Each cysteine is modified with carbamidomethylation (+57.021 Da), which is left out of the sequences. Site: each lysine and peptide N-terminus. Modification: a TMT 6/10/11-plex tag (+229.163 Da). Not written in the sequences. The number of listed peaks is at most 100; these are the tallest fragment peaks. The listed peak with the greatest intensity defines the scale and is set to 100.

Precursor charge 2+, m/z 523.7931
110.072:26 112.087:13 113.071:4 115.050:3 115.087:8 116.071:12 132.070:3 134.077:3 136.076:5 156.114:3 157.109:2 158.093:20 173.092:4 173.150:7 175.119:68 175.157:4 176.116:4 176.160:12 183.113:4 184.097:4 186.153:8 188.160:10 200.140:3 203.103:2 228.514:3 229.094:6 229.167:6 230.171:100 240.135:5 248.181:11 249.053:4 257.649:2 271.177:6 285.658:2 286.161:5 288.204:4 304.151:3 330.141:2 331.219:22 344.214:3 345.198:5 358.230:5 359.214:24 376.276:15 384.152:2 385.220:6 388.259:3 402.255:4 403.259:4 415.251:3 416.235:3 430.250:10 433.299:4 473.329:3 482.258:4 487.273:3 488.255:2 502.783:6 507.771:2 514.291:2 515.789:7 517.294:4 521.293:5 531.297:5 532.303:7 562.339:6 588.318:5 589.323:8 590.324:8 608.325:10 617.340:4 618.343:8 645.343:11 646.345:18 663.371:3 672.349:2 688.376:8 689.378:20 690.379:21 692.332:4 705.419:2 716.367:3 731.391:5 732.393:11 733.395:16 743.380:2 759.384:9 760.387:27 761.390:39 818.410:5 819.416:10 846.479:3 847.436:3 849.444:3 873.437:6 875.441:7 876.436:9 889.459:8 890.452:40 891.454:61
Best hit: EATGGNLR (confidence 0.98)
Monoisotopic mass: 1045.5719 Da
Error: -0.3 ppm
Bonds covered: 7 of 7
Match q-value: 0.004
Protein match: Long-chain-fatty-acid--CoA ligase 4 (FAA4, P47912)
Measured neutral mass: 1045.572 Da
Ion assignments:
112.087	Imm-R-NH3
157.109	y1-H2O
158.093	y1-NH3
175.119	y1
229.094	int GGN
230.171	intact tag
271.177	y2-NH3
288.204	y2
330.141	int TGGN
331.219	a1
359.214	b1
385.220	y3-NH3
402.255	a2
430.250	b2
531.297	b3
588.318	b4
617.340	y6
645.343	b5
688.376	y7
731.391	a6
759.384	b6

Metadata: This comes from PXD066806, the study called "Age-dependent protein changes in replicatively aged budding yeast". Source organism: Saccharomyces cerevisiae. Sample conditions: strain: BY4743 (diploid); material: isolated nuclei. The sample was digested using trypsin. MS used: Q Exactive.